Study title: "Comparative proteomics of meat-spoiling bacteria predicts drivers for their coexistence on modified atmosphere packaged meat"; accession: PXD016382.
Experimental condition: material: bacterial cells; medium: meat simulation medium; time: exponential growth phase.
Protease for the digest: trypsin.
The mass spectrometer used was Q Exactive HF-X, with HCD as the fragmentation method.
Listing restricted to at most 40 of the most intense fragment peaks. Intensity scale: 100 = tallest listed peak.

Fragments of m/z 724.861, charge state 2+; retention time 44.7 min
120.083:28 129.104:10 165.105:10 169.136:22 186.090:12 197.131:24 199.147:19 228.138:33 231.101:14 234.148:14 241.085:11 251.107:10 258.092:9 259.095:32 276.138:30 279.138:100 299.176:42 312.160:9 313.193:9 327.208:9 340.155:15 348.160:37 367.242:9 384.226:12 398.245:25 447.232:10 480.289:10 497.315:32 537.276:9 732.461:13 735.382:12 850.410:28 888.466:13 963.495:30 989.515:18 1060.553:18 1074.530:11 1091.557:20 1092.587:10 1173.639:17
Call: EEVQLDMEQISK
Est. probability: 99%
Modified residues: none
Formula: C60H101N15O24S
Share of listed intensity explained: 26%
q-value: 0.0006
Neutral mass: 1447.707 Da
Order not shown by the fragments: M7-I10, S11-K12
Fragment annotation: 234.148 y2+; 735.382 y6+; 850.410 y7+; 963.495 y8+; 1091.557 y9+; 259.095 b2+; 129.104 y1-H2O+; 1074.530 y9-NH3+; 537.276 y9-H2O++; 241.085 b2-H2O+; 340.155 b3-H2O+; 231.101 a2+